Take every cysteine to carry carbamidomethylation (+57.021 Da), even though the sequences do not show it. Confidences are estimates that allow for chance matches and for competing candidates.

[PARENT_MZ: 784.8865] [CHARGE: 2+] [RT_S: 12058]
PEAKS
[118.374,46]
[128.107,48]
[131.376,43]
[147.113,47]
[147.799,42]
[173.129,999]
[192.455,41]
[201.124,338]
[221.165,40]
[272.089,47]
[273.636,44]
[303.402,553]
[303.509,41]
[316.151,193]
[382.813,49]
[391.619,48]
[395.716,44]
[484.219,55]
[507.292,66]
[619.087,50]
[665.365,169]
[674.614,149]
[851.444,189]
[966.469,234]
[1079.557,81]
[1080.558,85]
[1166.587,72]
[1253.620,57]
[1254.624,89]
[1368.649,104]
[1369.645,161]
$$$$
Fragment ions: 147.113 [y1]; 173.129 [a2]; 201.124 [b2]; 316.151 [b3]; 507.292 [y4]; 665.365 [y6]; 851.444 [y7]; 966.469 [y8]; 1079.557 [y9]; 1080.558 [y9 13C]; 1166.587 [y10]; 1253.620 [y11]; 1368.649 [y12]; 1369.645 [y12 13C]
Suggested sequence: SIDSSLDWSANFVK 0.99
Mass error: +4.2 ppm; Matched intensity: 66%; Backbone bonds with an ion: 9 of 13; Measured neutral mass: 1567.758 Da; Residues the ladder does not order: S1-I2, S9-A10, N11-V13

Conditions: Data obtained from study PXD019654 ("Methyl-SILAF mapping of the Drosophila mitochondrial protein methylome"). The biological material was derived from Drosophila melanogaster. The digesting enzyme was trypsin. Ions fragmented via HCD.